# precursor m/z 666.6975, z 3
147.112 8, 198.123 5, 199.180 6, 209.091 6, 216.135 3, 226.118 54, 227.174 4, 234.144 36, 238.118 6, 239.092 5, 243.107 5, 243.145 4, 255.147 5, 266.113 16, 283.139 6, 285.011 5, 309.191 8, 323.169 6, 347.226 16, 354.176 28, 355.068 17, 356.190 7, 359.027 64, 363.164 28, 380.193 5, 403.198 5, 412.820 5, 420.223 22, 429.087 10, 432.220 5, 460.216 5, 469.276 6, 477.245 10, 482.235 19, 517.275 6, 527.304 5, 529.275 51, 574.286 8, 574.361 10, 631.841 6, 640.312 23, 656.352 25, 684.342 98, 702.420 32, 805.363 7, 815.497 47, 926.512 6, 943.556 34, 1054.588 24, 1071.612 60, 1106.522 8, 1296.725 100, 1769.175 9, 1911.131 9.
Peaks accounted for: {"y1": 147.11, "int. PQ-28": 198.12, "int. IL-28": 199.18, "y2-18": 216.14, "int. PQ": 226.12, "int. IL": 227.17, "y2": 234.14, "int. QN": 243.11, "a2": 255.15, "b2-17": 266.11, "b2": 283.14, "int. PPQ": 323.17, "y3": 347.23, "int. QPQ": 354.18, "int. IQN": 356.19, "b3-17": 363.16, "b3": 380.19, "int. PPPQ": 420.22, "b4-17": 460.22, "int. IQNI": 469.28, "b4": 477.25, "int. QPQQ": 482.24, "int. PPPPQ": 517.28, "y9-18(2+)": 527.30, "y5": 574.36, "b6-18": 684.34, "y6": 702.42, "y7": 815.50, "y8": 943.56, "y9-17": 1054.59, "y9": 1071.61, "y11": 1296.73}
Proposed peptides:
1. [Carbamidomethyl]-QPPPPQPQQQIQNILSK: 0.60
2. anything else: 0.40
Precursor neutral mass: 1997.071 Da

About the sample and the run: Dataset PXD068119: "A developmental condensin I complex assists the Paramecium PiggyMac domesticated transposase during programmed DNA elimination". Sample source (organism): Paramecium tetraurelia. The peptides come from proteins digested with trypsin. Spectrometer: timsTOF Pro 2.